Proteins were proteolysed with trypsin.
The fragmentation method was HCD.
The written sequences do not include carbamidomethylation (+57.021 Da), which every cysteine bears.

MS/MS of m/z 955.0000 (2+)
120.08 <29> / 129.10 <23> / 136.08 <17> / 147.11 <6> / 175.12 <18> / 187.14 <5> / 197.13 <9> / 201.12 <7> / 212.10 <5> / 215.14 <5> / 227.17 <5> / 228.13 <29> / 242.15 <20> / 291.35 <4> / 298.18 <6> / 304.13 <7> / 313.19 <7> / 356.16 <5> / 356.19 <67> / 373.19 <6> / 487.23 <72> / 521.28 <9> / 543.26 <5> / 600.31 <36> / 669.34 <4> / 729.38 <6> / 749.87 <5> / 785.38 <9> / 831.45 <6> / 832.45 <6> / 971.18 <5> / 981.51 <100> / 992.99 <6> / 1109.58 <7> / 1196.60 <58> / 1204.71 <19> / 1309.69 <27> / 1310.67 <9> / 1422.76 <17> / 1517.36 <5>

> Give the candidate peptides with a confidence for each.
[+43.0058]-ALQMLLSQPVTYQAFR - 0.99

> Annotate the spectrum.
981.51 -> y8, 487.23 -> b4, 356.19 -> b3, 1196.60 -> y10, 600.31 -> b5, 120.08 -> imm F, 228.13 -> b2, 1309.69 -> y11, 242.15 -> int(LQ), 175.12 -> y1, 136.08 -> imm Y, 1422.76 -> y12, 785.38 -> y6, 521.28 -> y4, 197.13 -> int(PV), 1109.58 -> y9, 201.12 -> int(LS), 373.19 -> int(LQM), 832.45 -> y14-H2O++, 298.18 -> int(PVT), 227.17 -> int(LL)

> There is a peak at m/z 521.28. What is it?
At m/z 521.28 the ion is y4, which denotes the last 4 residues (QAFR), charge 1+.